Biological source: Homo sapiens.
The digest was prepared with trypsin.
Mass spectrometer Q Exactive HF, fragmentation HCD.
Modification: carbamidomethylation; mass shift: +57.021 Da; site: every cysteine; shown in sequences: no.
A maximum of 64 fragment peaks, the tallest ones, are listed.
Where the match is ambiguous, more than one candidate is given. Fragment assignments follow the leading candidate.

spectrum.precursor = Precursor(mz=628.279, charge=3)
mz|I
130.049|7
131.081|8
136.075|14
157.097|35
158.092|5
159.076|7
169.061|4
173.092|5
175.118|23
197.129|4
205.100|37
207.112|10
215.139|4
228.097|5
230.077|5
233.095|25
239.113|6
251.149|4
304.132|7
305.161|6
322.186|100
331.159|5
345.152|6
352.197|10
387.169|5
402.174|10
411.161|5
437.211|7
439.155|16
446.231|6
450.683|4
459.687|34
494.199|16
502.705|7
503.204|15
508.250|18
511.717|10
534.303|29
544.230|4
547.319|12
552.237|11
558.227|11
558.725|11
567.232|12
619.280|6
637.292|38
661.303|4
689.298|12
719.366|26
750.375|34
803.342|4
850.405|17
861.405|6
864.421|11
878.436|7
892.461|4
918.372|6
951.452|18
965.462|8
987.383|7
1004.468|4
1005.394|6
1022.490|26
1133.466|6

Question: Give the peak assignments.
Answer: 175.118: y1, 322.186: y2, 437.211: y3, 508.250: y4, 637.292: y5, 750.375: y6, 878.436: y7, 965.462: y8, 130.049: b1, 439.155: b4, 552.237: b5, 689.298: b6, 345.152: b6 2+, 803.342: b7, 402.174: b7 2+, 918.372: b8, 459.687: b8 2+, 1005.394: b9, 503.204: b9 2+, 1133.466: b10, 567.232: b10 2+, 158.092: y1-NH3, 305.161: y2-NH3, 619.280: y5-H2O, 861.405: y7-NH3, 169.061: b2-H2O, 450.683: b8-H2O 2+, 987.383: b9-H2O, 494.199: b9-H2O 2+, 558.227: b10-H2O 2+, 558.725: b10-NH3 2+, 159.076: a2, 411.161: a4, 661.303: a6, 230.077: int(ND), 251.149: int(HL)

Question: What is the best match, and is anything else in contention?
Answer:
* [Acetyl]-SGDHLHNDSQIEADFR	high

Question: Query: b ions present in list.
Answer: b1, b4, b5, b6, b7, b8, b9 and b10.

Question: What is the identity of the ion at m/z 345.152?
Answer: m/z 345.152 = b6 2+; the first 6 residues (SGDHLH), charge 2+.

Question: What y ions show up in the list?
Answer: y1, y2, y3, y4, y5, y6, y7 and y8.